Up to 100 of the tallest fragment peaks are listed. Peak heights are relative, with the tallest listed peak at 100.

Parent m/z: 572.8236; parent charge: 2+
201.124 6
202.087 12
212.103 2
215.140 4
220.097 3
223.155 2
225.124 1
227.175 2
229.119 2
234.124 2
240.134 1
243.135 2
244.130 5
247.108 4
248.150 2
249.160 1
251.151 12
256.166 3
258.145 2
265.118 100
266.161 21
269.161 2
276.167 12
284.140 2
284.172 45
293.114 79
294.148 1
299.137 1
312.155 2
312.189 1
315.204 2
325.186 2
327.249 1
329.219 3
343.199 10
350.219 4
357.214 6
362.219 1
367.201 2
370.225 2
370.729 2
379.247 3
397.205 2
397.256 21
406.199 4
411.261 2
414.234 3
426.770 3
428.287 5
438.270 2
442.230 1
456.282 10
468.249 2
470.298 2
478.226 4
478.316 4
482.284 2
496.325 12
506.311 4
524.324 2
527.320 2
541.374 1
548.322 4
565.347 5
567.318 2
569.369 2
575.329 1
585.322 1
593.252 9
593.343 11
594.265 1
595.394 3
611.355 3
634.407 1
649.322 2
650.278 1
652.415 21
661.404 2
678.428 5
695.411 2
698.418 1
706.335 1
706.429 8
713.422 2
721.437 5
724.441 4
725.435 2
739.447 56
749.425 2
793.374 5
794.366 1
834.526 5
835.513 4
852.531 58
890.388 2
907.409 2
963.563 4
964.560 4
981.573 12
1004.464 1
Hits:
- YELSGVVLHK: 99%
Formula: C53H85N13O15
Precursor mass error: +3.4 ppm
Share of listed intensity explained: 73%
From protein: Apolipophorin isoform X1 (LOC113521068, A0A6J1X726)
Organism: Galleria mellonella
Order not shown by the fragments: H9-K10
Labelled peaks: 284.172 (y(2)), 397.256 (y(3)), 496.325 (y(4)), 595.394 (y(5)), 652.415 (y(6)), 739.447 (y(7)), 370.225 (y(7)++), 852.531 (y(8)), 426.770 (y(8)++), 981.573 (y(9)), 293.114 (b(2)), 406.199 (b(3)), 649.322 (b(6)), 266.161 (y(2)-H2O), 379.247 (y(3)-H2O), 478.316 (y(4)-H2O), 721.437 (y(7)-H2O), 834.526 (y(8)-H2O), 963.563 (y(9)-H2O), 482.284 (y(9)-H2O++), 265.118 (a(2)), 201.124 (LS internal), 215.140 (EL-CO internal), 223.155 (LH-CO internal), 225.124 (EL-H2O internal), 240.134 (LSG-H2O internal), 243.135 (EL internal), 244.130 (SGV internal), 251.151 (LH internal), 256.166 (GVV internal), 258.145 (LSG internal), 343.199 (SGVV internal), 350.219 (VLH internal), 357.214 (LSGV internal), 964.560 (y(9)-H2O iso1)

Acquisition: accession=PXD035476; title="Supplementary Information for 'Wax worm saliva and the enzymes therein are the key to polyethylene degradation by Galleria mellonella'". Source organism: Galleria mellonella. Sample conditions: material: saliva; time: larva; medium: beeswax. Proteins were subjected to digestion with trypsin. Instrument: Q Exactive HF.